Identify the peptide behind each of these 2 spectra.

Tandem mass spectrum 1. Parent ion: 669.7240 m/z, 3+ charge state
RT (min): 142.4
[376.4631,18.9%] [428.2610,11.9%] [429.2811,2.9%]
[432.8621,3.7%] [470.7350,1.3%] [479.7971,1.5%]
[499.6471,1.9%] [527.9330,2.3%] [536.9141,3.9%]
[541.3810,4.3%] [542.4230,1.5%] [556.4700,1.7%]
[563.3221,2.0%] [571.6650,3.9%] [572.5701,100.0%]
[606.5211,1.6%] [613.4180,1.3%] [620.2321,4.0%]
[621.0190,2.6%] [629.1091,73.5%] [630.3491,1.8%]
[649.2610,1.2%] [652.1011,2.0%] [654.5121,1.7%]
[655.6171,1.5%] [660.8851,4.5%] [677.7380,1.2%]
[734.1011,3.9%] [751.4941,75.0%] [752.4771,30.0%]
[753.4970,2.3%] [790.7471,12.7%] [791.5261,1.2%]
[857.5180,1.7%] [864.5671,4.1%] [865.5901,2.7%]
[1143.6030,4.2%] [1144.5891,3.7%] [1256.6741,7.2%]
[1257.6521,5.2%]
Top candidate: (+229.16)-WVDGGLTNALPILPVGR
Assignment confidence: 90%
Formula: C90[13C]4H152N23[15N]O24; Backbone bonds with an ion: 5 of 16; Order not fixed by the main ion series: W1-D3, G5-A9, P11-L13, P14-R17
Interpreted peaks: 751.4941 y(7)+ | 428.2610 y(4)+ | 1256.6741 b(10)+ | 660.8851 y(13)++ | 1143.6030 b(9)+ | 864.5671 y(8)+ | 1144.5891 b(9)+ M+1 | 630.3491 b(3)+

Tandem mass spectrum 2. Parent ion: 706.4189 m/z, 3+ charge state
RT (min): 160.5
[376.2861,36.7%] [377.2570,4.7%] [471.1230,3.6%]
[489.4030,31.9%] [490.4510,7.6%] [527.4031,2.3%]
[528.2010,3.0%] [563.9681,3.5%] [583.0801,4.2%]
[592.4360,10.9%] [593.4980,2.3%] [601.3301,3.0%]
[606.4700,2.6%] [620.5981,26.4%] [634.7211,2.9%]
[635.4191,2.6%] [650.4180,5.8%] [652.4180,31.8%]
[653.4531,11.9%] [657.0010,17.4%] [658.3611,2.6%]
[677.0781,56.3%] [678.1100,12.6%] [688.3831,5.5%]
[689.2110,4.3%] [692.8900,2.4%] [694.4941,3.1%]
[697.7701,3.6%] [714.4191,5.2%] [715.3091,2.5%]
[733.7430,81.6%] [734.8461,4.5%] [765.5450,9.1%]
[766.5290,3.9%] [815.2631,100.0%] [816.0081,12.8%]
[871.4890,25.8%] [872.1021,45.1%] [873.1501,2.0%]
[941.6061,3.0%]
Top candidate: (+229.16)-GWGALPAEDLLLYLK(+229.16)
Assignment confidence: 90%
Formula: C96[13C]8H163N19[15N]2O25; Backbone bonds with an ion: 4 of 14; Order not fixed by the main ion series: G1-A4, P6-L12, Y13-L14
Interpreted peaks: 376.2861 y(1)+ | 652.4180 y(3)+ | 714.4191 b(5)+ | 601.3301 b(4)+ | 635.4191 y(3)-NH3+

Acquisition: Sample species: Homo sapiens. Sample details: fraction: 2. The protease here was trypsin. Note that the data were acquired on Orbitrap Fusion Lumos with CID fragmentation.